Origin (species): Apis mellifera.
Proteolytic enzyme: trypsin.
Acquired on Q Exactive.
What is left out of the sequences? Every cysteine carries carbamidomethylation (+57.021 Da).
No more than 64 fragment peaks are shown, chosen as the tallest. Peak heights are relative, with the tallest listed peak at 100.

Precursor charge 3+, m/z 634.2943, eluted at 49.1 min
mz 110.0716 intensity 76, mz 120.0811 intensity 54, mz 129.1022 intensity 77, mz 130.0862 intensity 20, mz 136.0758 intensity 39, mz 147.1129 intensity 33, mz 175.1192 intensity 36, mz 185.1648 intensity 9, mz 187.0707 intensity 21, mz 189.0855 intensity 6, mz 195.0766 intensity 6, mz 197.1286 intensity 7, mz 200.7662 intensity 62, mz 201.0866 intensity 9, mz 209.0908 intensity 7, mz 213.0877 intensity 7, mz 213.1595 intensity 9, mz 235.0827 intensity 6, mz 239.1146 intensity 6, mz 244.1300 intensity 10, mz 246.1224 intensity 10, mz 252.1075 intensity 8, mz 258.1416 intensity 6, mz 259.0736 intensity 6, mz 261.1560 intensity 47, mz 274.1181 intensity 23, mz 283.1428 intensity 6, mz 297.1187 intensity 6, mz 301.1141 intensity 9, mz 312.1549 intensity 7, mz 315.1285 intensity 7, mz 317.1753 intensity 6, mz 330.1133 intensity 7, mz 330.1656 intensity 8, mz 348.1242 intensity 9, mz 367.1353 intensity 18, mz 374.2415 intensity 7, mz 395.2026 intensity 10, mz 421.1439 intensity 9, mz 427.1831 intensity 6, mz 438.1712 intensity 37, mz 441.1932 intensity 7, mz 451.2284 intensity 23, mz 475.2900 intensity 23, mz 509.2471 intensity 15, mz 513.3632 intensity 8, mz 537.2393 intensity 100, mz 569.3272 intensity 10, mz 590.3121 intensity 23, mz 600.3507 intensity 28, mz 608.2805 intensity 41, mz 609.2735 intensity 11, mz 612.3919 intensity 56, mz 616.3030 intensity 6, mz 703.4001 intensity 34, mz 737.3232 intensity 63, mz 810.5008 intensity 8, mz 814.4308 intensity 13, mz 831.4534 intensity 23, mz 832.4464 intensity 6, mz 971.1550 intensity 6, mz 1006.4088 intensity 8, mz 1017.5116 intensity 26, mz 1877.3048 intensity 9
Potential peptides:
* HNDAVAEM(ox)GEQIDTLNK (prob. 99%)
PTMs: oxidation on M8 | Matched intensity: 61% | Protein's organism: Apis mellifera | Precursor neutral mass: 1899.861 Da | Order taken from the database: H1-N2, G9-E10
Peak annotations: Imm-H (110.07), y1-H2O (129.10), y1-NH3 (130.09), y1 (147.11), int DA (187.07), int AE (201.09), b2-NH3 (235.08), y2-NH3 (244.13), b2 (252.11), y2 (261.16), int GEQ-H2O (297.12), int NDA (301.11), int IDT-H2O (312.15), int GEQ (315.13), int AEM(ox)-H2O (330.11), int IDT (330.17), int AEM(ox) (348.12), b3 (367.14), y3 (374.24), b4-NH3 (421.14), b4 (438.17), y4 (475.29), a5 (509.25), b5 (537.24), y5 (590.31), b6 (608.28), y6 (703.40), b7 (737.32), y7-NH3 (814.43), y7 (831.45), y9 (1017.51)